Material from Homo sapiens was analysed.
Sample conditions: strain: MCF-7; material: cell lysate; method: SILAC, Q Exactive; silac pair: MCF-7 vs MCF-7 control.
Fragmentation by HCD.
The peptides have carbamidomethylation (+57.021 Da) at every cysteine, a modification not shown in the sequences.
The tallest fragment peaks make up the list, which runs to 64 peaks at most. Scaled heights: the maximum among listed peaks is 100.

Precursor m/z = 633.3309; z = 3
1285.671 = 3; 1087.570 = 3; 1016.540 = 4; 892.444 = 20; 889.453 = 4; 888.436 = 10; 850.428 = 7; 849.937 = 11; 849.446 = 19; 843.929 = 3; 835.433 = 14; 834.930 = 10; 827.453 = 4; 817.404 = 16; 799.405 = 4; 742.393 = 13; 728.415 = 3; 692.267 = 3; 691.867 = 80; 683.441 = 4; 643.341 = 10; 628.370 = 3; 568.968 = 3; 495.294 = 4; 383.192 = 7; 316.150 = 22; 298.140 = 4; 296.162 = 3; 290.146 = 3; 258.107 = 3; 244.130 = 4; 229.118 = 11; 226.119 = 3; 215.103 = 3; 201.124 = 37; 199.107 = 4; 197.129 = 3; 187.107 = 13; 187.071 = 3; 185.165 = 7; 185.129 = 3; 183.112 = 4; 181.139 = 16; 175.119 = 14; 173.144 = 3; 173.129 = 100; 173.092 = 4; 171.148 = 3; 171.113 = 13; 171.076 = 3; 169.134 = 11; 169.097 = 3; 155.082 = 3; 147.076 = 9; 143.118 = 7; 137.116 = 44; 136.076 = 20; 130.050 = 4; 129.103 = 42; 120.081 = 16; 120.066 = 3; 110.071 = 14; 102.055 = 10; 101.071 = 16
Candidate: TVDVTPPTAKAPTTVEDR
Conf.: 90%
Close rivals: none
Modifications: none | Molecular formula: C81H136N22O30 | Precursor mass error: -4.4 ppm | Bonds covered: 11 of 17 | Source protein: Golgi reassembly-stacking protein 2 (GORASP2, Q9H8Y8) | Order taken from the database: T1-V2, P7-T8, P12-E16
Interpreted peaks:
imm E 102.055
internal-TA-H2O 155.082
internal-AP 169.097
internal-TP-CO 171.113
internal-TA 173.092
a2 173.129
y1 175.119
b2-H2O 183.112
internal-VD-CO 187.107
internal-TP 199.107
b2 201.124
internal-VD 215.103
internal-VE 229.118
y2 290.146
internal-TPP 296.162
b3-H2O 298.140
b3 316.150
internal-PPTAK 495.294
y12 2+ 643.341
y13 2+ 691.867
y14 2+ 742.393
y7-H2O 799.405
y7 817.404
y16 2+ 849.446
y8 888.436
y9 1016.540
y10 1087.570
y12 1285.671